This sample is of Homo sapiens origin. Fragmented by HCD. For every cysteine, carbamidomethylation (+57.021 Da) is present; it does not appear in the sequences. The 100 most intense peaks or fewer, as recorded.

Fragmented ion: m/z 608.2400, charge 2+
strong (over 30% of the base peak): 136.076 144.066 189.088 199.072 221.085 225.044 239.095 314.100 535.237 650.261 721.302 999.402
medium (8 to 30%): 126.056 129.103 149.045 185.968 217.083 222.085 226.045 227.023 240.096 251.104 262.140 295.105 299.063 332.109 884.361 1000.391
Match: DTDYADGSEDK (99%)
Mods: none | Molecular formula: C48H70N12O25 | Matched intensity: 60% | Protein match: Amyloid-beta precursor protein (APP, P05067) | Position in protein: 214-224 | Species: Homo sapiens | Neutral mass: 1214.465 Da
Peak identities: [(129.103, "y1-H2O+"), (136.076, "imm. Y"), (189.088, "a2+"), (199.072, "b2-H2O+"), (217.083, "b2+"), (262.140, "y2+"), (314.100, "b3-H2O+"), (332.109, "b3+"), (535.237, "y5+"), (650.261, "y6+"), (721.302, "y7+"), (884.361, "y8+"), (999.402, "y9+")]